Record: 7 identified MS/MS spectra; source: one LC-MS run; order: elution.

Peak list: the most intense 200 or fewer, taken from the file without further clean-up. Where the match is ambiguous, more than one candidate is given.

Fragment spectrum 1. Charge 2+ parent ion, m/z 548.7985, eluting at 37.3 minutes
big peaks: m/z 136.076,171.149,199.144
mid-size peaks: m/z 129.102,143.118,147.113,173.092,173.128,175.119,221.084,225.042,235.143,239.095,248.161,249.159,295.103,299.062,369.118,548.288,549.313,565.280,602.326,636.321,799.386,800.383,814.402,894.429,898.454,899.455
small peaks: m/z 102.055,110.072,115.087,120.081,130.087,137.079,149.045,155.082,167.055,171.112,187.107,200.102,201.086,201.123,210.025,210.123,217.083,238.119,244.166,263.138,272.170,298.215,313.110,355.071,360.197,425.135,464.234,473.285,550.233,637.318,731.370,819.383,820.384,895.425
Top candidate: VVVYATTDTK (prob. 99%)
Calculated mass: 1095.5812 Da
Observed mass: 1095.582 Da
Fragment ions:
129.102,y1-H2O
130.087,y1-NH3
136.076,immonium Y
137.079,immonium Y 13C
147.113,y1
155.082,internal AT-H2O
171.149,a2
173.092,internal AT
199.144,b2
217.083,internal TD
235.143,internal VY-CO
248.161,y2
263.138,internal VY
298.215,b3
464.234,y4
565.280,y5
636.321,y6
799.386,y7
800.383,y7 13C
898.454,y8
899.455,y8 13C

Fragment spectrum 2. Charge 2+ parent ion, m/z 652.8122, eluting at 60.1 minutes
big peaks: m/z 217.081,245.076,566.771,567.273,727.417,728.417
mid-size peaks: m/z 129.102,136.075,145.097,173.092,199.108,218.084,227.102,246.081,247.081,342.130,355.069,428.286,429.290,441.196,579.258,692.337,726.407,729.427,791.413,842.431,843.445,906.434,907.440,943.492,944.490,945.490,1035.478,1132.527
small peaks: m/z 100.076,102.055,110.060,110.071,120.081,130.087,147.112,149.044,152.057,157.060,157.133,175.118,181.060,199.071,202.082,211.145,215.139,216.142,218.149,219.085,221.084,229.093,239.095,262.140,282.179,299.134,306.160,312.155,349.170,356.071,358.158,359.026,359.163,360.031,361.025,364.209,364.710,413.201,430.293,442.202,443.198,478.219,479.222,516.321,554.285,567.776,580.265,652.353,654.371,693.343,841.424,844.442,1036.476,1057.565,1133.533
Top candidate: ATPEDVITESDK (prob. 99%)
Calculated mass: 1303.6143 Da
Observed mass: 1303.610 Da
Fragment ions:
102.055,immonium E
129.102,y1-H2O
130.087,y1-NH3
145.097,a2
147.112,y1
173.092,b2
262.140,y2
342.130,internal PED
349.170,y3
441.196,internal PEDV
442.202,internal PEDV 13C
478.219,y4
566.771,y10 2+
567.273,y10 2+ 13C
567.776,y10 2+ 13C2
579.258,y5
580.265,y5 13C
692.337,y6
693.343,y6 13C
791.413,y7
906.434,y8
907.440,y8 13C
1035.478,y9
1036.476,y9 13C
1132.527,y10
1133.533,y10 13C

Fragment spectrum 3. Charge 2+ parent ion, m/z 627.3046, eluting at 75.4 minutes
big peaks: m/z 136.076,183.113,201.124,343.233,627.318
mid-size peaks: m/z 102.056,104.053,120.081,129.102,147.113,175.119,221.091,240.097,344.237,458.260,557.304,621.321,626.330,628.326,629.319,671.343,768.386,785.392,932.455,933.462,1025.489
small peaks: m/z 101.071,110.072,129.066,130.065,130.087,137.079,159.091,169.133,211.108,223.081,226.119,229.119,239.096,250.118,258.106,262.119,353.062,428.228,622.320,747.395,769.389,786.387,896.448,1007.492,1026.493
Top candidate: EVEQFYDPVK (prob. 99%)
Calculated mass: 1252.5976 Da
Observed mass: 1252.595 Da
Fragment ions:
101.071,immonium Q
102.056,a1
120.081,immonium F
129.102,y1-H2O
130.087,y1-NH3
136.076,immonium Y
137.079,immonium Y 13C
147.113,y1
201.124,a2
211.108,b2-H2O
229.119,b2
240.097,internal EQ-H2O
258.106,internal EQ
343.233,y3
344.237,y3 13C
458.260,y4
621.321,y5
622.320,y5 13C
768.386,y6
769.389,y6 13C
896.448,y7
1007.492,y8-H2O
1025.489,y8
1026.493,y8 13C

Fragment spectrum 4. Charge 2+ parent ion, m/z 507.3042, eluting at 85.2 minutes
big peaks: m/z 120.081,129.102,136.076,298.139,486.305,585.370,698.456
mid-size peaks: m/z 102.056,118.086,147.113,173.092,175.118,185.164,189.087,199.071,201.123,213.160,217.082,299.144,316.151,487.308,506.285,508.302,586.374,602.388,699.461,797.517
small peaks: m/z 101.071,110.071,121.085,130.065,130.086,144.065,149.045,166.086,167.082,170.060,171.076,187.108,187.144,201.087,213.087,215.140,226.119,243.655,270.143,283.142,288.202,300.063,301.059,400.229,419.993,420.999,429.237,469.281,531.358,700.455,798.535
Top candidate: DTVIVPTLR (prob. 99%)
Calculated mass: 1012.5917 Da
Observed mass: 1012.594 Da
Fragment ions:
175.118,y1
185.164,internal VI-CO
187.144,internal TL-CO
189.087,a2
199.071,b2-H2O
201.123,internal TV
213.160,internal VI
215.140,internal TL
217.082,b2
243.655,y4 2+
288.202,y2
298.139,b3-H2O
299.144,b3-H2O 13C
316.151,b3
429.237,b4
469.281,y4-NH3
486.305,y4
487.308,y4 13C
585.370,y5
586.374,y5 13C
698.456,y6
699.461,y6 13C
797.517,y7

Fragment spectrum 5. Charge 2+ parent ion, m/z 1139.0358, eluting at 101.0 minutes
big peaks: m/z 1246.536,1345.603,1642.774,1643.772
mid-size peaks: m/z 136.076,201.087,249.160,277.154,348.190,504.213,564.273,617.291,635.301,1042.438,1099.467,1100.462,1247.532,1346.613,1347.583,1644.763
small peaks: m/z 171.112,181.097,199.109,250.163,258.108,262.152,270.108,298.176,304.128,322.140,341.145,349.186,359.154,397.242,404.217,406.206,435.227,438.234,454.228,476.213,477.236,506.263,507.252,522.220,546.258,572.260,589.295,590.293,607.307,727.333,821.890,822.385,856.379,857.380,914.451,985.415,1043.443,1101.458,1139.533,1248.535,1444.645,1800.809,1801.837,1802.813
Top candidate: YIAADTPTVVFGGEEYGTGSSR (prob. 99%)
Calculated mass: 2276.0597 Da
Observed mass: 2276.057 Da
Fragment ions:
136.076,immonium Y
171.112,internal TP-CO
181.097,internal TP-H2O
199.109,internal TP
249.160,a2
250.163,a2 13C
258.108,internal AAD
262.152,y2
277.154,b2
298.176,internal PTV
304.128,internal YGT-H2O
322.140,internal YGT
348.190,b3
349.186,y3
359.154,internal AADT
397.242,internal PTVV
406.206,y4
507.252,y5
546.258,y6-H2O
564.273,y6
607.307,a6
617.291,b6-H2O
635.301,b6
727.333,y7
821.890,y16 2+
822.385,y16 2+ 13C
856.379,y8
857.380,y8 13C
914.451,b9-H2O
985.415,y9
1042.438,y10
1043.443,y10 13C
1099.467,y11
1100.462,y11 13C
1101.458,y11 13C2
1246.536,y12
1247.532,y12 13C
1248.535,y12 13C2
1345.603,y13
1346.613,y13 13C
1642.774,y16
1643.772,y16 13C
1644.763,y16 13C2

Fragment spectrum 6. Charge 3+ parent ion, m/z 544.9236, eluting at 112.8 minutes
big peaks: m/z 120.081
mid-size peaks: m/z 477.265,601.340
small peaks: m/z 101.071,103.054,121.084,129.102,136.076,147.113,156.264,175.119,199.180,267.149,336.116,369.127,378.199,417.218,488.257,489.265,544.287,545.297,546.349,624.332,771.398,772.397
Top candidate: QETGPDSFFFVGSSK (prob. 90%)
Calculated mass: 1631.7468 Da
Observed mass: 1631.749 Da
Fragment ions:
101.071,a1
120.081,immonium F
121.084,immonium F 13C
129.102,y1-H2O
147.113,y1
378.199,y4
477.265,y5
624.332,y6
771.398,y7
772.397,y7 13C

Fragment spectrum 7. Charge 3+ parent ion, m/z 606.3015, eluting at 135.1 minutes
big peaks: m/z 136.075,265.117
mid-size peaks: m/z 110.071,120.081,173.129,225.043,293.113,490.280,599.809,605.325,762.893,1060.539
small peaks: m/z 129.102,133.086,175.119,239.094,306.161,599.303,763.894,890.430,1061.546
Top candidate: YELDVHGIDDAVALMR (prob. 90%)
Calculated mass: 1815.8825 Da
Observed mass: 1815.883 Da
Fragment ions:
110.071,immonium H
136.075,immonium Y
175.119,y1
265.117,a2
293.113,b2
306.161,y2
490.280,y4
599.303,y11 2+
599.809,y11 2+ 13C
762.893,y14 2+
890.430,y8
1060.539,y10
1061.546,y10 13C

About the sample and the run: Digested with trypsin. Spectra were acquired by HCD fragmentation; the instrument was Q Exactive HF.